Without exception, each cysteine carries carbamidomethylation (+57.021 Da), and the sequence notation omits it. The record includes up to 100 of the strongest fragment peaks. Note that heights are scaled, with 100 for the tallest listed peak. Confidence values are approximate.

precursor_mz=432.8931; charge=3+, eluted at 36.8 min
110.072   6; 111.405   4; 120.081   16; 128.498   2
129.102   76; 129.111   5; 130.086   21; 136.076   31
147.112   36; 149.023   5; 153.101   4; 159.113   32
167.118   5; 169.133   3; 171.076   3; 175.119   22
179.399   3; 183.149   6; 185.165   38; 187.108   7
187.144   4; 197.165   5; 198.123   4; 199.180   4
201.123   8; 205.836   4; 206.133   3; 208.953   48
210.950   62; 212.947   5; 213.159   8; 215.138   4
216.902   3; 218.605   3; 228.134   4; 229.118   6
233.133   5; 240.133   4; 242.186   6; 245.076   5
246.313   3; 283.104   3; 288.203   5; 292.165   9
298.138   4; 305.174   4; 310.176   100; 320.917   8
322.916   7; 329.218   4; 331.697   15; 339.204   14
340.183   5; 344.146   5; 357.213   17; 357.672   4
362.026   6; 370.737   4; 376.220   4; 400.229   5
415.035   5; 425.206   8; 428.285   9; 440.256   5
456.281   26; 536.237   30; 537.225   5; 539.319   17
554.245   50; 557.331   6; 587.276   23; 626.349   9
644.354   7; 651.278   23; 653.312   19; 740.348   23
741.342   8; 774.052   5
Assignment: KLDVTSVEDYK (confidence 99%)
PTMs: none
Chemical formula: C57H93N13O21
Cleavages seen: 9 of 10
Protein: T-complex protein 1 subunit epsilon (CCT5, P48643)
Species: Homo sapiens
Neutral mass: 1295.657 Da
Order not shown by the fragments: K1-L2
Matched peaks:
310.176	y2
129.102	y1-H2O
554.245	y4
147.112	y1
159.113	int SV-CO
136.076	immonium Y
536.237	y4-H2O
456.281	b4
740.348	y6
130.086	y1-NH3
653.312	y5
539.319	b5-H2O
357.213	b3
339.204	b3-H2O
428.285	a4
626.349	b6-H2O
292.165	y2-H2O
425.206	y3
201.123	int VT
187.108	int SV
644.354	b6
229.118	int LD
242.186	b2
557.331	b5
344.146	int VED
340.183	b3-NH3
245.076	int ED
329.218	a3

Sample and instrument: In terms of species, the sample is from Homo sapiens. Ion dissociation was performed by HCD.